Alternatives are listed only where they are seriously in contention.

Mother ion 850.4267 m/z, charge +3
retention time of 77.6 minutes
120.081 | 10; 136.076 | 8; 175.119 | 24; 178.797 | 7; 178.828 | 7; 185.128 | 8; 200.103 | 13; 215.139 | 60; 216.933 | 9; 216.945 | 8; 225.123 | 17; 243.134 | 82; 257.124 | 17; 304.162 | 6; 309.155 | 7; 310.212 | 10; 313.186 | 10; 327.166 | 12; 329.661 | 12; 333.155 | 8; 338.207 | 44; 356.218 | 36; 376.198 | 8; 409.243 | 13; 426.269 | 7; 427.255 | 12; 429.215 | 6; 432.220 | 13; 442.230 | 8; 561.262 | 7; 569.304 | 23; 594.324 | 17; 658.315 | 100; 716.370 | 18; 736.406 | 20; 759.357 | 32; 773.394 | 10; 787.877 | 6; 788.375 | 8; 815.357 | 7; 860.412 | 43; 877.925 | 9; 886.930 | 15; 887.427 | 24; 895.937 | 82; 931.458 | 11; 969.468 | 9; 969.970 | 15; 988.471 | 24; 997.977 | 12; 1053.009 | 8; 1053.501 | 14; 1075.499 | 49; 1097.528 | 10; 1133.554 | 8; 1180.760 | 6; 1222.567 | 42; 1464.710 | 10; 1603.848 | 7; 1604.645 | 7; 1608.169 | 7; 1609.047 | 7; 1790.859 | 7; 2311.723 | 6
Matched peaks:
mz,ion
175.119,y1
304.162,y2
432.220,y3
561.262,y4
658.315,y5
329.661,y5^2+
759.357,y6
860.412,y7
988.471,y8
1075.499,y9
1222.567,y10
1464.710,y11
1790.859,y14
895.937,y14^2+
969.468,y15^2+
997.977,y16^2+
1097.528,y18^2+
243.134,b2
356.218,b3
427.255,b4
787.877,y12-H2O^2+
788.375,y12-NH3^2+
886.930,y14-H2O^2+
1053.009,y17-H2O^2+
1053.501,y17-NH3^2+
225.123,b2-H2O
338.207,b3-H2O
409.243,b4-H2O
594.324,b6-H2O
215.139,a2
185.128,int. LA
200.103,int. AQ
257.124,int. AQG
309.155,int. PTQ-H2O
313.186,int. LAQ
327.166,int. PTQ
333.155,int. QGF
426.269,int. LLAQ
569.304,int. PTQK(gg)
716.370,int. PTQK(gg)F
120.081,immonium F
887.427,y14-H2O^2+ isotope
969.970,y15^2+ isotope
Best candidate: ELLAQGFPTQK(gg)FSQTTPEQER
Confidence in the match: very strong
Mods: a diglycine remnant of ubiquitin on K11
Molecular formula: C111H173N31O38
Calculated mass: 2548.2558 Da
Mass error: +1.0 ppm
Intensity explained: 85%
Cleavages seen: 17 of 20
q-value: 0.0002

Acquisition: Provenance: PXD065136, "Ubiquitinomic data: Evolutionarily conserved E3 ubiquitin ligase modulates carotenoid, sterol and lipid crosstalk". In terms of species, the sample is from Phaffia rhodozyma. Recorded for this sample: strain: CBS 6938; genotype: wild type; material: cells; time: 12 h culture; extract: K-ε-GG ubiquitin remnant peptide enrichment. The proteins had been digested by trypsin. Note that the data were acquired on Q Exactive HF-X with HCD fragmentation.